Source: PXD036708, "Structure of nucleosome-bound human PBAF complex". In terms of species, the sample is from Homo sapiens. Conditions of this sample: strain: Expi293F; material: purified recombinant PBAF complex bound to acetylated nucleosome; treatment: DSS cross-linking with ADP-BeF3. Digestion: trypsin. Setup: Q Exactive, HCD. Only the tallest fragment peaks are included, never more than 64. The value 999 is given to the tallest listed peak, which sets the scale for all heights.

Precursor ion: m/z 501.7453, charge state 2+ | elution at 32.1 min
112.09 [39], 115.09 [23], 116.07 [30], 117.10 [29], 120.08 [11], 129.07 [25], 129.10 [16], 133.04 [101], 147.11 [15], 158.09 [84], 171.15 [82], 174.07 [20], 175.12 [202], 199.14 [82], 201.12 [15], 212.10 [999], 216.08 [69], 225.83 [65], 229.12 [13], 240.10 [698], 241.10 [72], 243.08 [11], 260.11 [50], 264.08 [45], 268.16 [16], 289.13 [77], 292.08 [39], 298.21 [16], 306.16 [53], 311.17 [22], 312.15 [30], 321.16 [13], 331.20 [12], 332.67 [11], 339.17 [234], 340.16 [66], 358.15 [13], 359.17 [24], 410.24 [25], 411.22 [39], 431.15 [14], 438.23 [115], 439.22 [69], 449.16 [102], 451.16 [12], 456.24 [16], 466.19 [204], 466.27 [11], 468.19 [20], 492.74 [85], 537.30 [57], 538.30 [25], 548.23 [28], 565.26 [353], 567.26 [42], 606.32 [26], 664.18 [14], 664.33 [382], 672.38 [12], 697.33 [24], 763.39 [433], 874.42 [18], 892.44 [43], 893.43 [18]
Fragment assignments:
175.12,y1
306.16,y2
466.19,y3
565.26,y4
664.33,y5
332.67,y5^2+
763.39,y6
874.42,y7
240.10,b2
339.17,b3
438.23,b4
537.30,b5
697.33,b6
158.09,y1-17
289.13,y2-17
449.16,y3-17
548.23,y4-17
321.16,b3-18
212.10,a2
311.17,a3
410.24,a4
492.74,precursor-18^2+
171.15,internal VV-28
199.14,internal VV
260.11,internal VC(cam)
264.08,internal C(cam)M-28
292.08,internal C(cam)M
298.21,internal VVV
359.17,internal VVC(cam)
112.09,immonium R-17
133.04,immonium C(cam)
Matches:
1) QE(-h2o)VVVC(cam)MR, 0.85
Mods: dehydration on E2 and carbamidomethylation on C6 | Formula: C41H71N13O12S2 | Calculated monoisotopic mass: 1001.4787 Da | Precursor error: -2.6 ppm | Share of listed intensity explained: 84% | Backbone bonds with an ion: 7 of 7 | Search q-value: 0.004 | Protein: SWI/SNF-related matrix-associated actin-dependent regulator of chromatin subfamily A member 4 (SMARCA4, P51532) | Protein positions: 418-425 | Taxon: Homo sapiens | Neutral mass: 1001.476 Da | Order taken from the database: none